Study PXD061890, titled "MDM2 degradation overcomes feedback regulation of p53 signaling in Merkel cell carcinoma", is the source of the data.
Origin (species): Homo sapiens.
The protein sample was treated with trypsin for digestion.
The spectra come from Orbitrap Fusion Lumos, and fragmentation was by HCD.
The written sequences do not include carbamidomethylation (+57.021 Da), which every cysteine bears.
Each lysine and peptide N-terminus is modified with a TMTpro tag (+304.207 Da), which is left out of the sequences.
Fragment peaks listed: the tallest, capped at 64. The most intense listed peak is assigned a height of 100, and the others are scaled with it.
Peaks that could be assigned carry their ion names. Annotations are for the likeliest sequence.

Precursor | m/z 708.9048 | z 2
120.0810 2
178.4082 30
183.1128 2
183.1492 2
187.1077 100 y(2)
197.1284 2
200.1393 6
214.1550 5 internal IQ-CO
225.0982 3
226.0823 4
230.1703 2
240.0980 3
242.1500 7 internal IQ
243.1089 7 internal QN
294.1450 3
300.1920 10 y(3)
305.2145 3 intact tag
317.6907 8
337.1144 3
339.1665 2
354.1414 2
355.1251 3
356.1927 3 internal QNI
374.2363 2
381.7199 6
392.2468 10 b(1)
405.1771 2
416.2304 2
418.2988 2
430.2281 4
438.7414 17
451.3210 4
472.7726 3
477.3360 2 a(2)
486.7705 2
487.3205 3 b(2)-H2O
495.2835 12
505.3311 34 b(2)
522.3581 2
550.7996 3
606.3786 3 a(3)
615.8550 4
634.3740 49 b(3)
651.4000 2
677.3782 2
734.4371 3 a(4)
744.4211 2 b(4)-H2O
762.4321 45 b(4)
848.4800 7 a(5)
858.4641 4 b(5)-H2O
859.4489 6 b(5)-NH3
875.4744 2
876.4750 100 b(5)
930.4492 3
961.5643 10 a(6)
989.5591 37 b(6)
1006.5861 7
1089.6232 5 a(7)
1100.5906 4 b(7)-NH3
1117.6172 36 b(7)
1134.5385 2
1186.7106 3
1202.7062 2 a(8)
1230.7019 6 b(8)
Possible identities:
- SLEQNIQLPA	0.99
Explained intensity: 76%
Bond coverage: 8 of 9
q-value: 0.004
Organism: Homo sapiens
Cleavage: one end was not made by the enzyme